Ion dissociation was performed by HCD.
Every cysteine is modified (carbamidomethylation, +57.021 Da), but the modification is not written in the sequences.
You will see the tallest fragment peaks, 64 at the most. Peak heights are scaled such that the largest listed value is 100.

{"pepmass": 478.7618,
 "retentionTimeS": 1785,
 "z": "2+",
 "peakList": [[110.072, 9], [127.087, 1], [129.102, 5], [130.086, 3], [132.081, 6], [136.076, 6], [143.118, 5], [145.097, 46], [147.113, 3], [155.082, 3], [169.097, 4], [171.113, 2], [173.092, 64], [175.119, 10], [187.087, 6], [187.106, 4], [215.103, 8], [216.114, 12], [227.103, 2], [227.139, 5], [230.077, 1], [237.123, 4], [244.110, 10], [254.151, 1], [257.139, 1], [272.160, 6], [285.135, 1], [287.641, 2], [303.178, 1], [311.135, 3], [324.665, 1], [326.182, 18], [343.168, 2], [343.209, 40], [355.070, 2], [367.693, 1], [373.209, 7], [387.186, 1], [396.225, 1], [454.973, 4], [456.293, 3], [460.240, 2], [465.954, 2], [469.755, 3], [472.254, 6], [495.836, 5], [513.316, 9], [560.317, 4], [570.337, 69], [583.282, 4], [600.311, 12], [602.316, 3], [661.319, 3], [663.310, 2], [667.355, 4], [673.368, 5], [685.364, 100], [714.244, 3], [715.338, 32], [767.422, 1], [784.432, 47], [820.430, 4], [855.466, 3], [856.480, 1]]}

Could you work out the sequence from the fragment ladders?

The precursor ion (m/z 478.7618, charge 2+) has a neutral mass of 955.509 Da.

y series | from C-terminus | start H2O + H+ (19.018):
y1 175.119: +156.101 = R
y3 343.209: +168.090 = a mass that would fit A + P
y4 456.293: +113.084 = L/I
y5 513.316: +57.023 = G
y6 570.337: +57.021 = G
y7 685.364: +115.027 = D
y8 784.432: +99.068 = V
y9 855.466: +71.034 = A
Going from the last y ion to the whole peptide (MH+): 101.05 = T

b ladder from the N-terminus, baseline proton = 1.007:
b2 173.092: +172.085 = a mass that would fit A + T
b3 272.160: +99.068 = V
b4 387.186: +115.026 = D

These steps get as far as TAVDGGL(168.090 Da)R, leaving the gaps open. Mass does not tell L from I, so L stands for either.

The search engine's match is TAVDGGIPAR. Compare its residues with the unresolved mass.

PA accounts for the 168.090 gap (calc. 168.090).
Total: 955.509 Da calculated, 955.509 Da from the precursor.

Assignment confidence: 0.99
Fragment ions:
internal AV-28	143.118
a2	145.097
b2-18	155.082
internal PA	169.097
internal AV	171.113
b2	173.092
y1	175.119
internal VD-28	187.106
internal VD	215.103
internal DGG	230.077
b3-18	254.151
b3	272.160
y3-17	326.182
y3	343.209
b4	387.186
y4	456.293
parent-18(2+)	469.755
y5	513.316
y6	570.337
y7-18	667.355
y7	685.364
y8	784.432
y9	855.466